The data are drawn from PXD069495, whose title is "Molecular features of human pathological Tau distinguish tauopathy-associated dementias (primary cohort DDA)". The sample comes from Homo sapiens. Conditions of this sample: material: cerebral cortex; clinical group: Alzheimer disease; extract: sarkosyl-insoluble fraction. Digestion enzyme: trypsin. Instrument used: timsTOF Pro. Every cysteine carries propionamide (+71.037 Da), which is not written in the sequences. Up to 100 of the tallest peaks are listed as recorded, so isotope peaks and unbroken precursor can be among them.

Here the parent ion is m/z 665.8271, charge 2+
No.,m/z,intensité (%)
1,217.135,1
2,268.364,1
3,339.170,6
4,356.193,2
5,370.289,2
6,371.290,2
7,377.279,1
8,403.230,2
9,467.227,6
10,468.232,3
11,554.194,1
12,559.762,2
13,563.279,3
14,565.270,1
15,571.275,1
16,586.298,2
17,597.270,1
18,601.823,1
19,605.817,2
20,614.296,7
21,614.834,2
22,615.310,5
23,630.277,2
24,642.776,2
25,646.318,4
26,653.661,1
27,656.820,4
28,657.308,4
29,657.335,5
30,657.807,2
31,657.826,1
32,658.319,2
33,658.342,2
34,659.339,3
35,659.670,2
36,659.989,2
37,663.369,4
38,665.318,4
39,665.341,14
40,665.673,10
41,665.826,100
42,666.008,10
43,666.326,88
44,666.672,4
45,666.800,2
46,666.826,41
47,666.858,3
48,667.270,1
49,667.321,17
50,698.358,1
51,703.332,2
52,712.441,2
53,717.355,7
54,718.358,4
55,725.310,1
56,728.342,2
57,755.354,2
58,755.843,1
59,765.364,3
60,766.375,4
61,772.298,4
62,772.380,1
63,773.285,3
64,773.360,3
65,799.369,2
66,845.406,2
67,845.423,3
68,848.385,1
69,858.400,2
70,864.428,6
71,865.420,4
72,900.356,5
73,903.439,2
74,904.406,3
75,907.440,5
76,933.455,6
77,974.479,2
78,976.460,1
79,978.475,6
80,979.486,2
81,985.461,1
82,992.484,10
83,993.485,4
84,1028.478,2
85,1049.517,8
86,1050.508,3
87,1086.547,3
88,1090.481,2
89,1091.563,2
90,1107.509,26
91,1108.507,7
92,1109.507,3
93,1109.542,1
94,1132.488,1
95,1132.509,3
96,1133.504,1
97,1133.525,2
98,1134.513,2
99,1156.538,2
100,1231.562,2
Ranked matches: no reliable match